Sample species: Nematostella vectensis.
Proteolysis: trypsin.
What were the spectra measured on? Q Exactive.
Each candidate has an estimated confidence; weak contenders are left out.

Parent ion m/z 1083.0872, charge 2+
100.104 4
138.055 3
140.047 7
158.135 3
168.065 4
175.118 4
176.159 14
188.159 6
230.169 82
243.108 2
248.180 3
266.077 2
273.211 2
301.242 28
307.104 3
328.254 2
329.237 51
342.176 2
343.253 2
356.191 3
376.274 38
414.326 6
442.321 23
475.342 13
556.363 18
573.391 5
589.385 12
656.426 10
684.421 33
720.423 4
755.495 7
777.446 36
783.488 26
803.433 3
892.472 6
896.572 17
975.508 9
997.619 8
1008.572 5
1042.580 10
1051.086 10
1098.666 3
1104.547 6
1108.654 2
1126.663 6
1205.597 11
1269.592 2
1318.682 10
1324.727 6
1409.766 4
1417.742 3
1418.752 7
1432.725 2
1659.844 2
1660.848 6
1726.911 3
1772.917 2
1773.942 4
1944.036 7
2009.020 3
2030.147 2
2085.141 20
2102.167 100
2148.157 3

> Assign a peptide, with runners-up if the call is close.
[TMT6plex]-VINQVLTEM[Oxidation]DGMNVK[TMT6plex]
ID confidence: very high, 99%

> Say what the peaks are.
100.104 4 unknown
138.055 3 unknown
140.047 7 unknown
158.135 3 unknown
168.065 4 unknown
175.118 4 unknown
176.159 14 unknown
188.159 6 unknown
230.169 82 intact tag
243.108 2 int NQ
248.180 3 unknown
266.077 2 unknown
273.211 2 unknown
301.242 28 a1
307.104 3 unknown
328.254 2 unknown
329.237 51 b1
342.176 2 int NQV
343.253 2 unknown
356.191 3 int INQ
376.274 38 y1
414.326 6 a2
442.321 23 b2
475.342 13 y2
556.363 18 b3
573.391 5 unknown
589.385 12 y3
656.426 10 a4
684.421 33 b4
720.423 4 y4
755.495 7 a5
777.446 36 y5
783.488 26 b5
803.433 3 unknown
892.472 6 y6
896.572 17 b6
975.508 9 y7-CH4SO
997.619 8 b7
1008.572 5 unknown
1042.580 10 unknown
1051.086 10 precursor-CH4SO++
1098.666 3 a8
1104.547 6 y8-CH4SO
1108.654 2 b8-H2O
1126.663 6 b8
1205.597 11 y9-CH4SO
1269.592 2 y9
1318.682 10 y10-CH4SO
1324.727 6 b10-CH4SO
1409.766 4 unknown
1417.742 3 y11-CH4SO
1418.752 7 unknown
1432.725 2 unknown
1659.844 2 y13-CH4SO
1660.848 6 unknown
1726.911 3 unknown
1772.917 2 unknown
1773.942 4 unknown
1944.036 7 unknown
2009.020 3 unknown
2030.147 2 unknown
2085.141 20 unknown
2102.167 100 unknown
2148.157 3 unknown

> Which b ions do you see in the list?
b1, b2, b3, b4, b5, b6, b7 and b8.

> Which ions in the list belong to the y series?
y1, y2, y3, y4, y5, y6 and y9.